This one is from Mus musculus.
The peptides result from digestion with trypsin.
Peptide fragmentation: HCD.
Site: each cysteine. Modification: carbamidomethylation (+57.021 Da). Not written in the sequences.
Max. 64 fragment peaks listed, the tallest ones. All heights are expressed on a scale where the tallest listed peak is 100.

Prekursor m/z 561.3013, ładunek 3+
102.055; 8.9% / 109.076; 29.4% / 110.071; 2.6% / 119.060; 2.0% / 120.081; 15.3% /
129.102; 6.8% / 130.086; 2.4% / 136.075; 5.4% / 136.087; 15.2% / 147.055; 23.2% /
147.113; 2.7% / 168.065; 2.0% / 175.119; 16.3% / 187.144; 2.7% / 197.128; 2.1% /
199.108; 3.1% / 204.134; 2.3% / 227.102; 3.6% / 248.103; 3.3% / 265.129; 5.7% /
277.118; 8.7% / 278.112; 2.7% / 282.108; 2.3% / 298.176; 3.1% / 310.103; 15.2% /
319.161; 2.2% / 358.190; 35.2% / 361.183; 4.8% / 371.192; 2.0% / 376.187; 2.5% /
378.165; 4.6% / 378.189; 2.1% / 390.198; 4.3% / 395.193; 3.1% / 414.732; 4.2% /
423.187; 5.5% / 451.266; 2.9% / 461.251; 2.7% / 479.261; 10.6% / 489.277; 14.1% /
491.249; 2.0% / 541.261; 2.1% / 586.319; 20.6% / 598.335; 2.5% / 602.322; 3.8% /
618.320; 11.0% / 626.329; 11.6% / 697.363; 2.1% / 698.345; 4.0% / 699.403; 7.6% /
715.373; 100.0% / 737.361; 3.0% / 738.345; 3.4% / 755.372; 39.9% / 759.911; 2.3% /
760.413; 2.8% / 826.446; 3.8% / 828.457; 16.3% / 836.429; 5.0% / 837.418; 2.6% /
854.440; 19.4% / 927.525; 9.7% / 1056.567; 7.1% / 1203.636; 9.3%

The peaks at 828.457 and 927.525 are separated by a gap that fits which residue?
Observed 99.068, residue mass 99.068, matched to valine (V).

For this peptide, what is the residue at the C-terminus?
Arginine [R].

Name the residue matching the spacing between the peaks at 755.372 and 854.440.
Observed difference: 99.068. Matching residue: valine (V). Residue mass: 99.068.

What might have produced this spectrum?
[+26.0157]-HTTIFEVLPEKADR
Conf.: fairly confident, 85%

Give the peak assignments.
y6 = 715.373, b6 = 755.372, y6++ = 358.190, b7 = 854.440, y1 = 175.119, y7 = 828.457, F immonium = 120.081, a1 = 136.087, y4 = 489.277, b5 = 626.329, y5 = 618.320, b4 = 479.261, y8 = 927.525, y10 = 1203.636, E immonium = 102.055, internal FE = 277.118, y9 = 1056.567, b2 = 265.129, b7-H2O = 836.429, y3 = 361.183, y7++ = 414.732, y6-NH3 = 698.345, a7 = 826.446, y10++ = 602.322, internal PE = 227.102, internal PE-CO = 199.108, b6-H2O = 737.361, a4 = 451.266, y13++ 13C = 760.413, b4-H2O = 461.251, H immonium = 110.071, internal FEV = 376.187, a5 = 598.335, y13++ = 759.911, y6-H2O = 697.363, internal PEKAD = 541.261, b6++ = 378.189, internal TIFE = 491.249

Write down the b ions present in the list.
b2, b4, b5, b6 and b7.

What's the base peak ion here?
The peak at m/z 715.373 is the ion y6, which here means the last 6 residues (PEKADR), charge 1+.

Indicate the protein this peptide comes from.
Serotransferrin (Tf, Q921I1), residues 226 to 239; the same sequence is also encoded elsewhere (other genes: 1).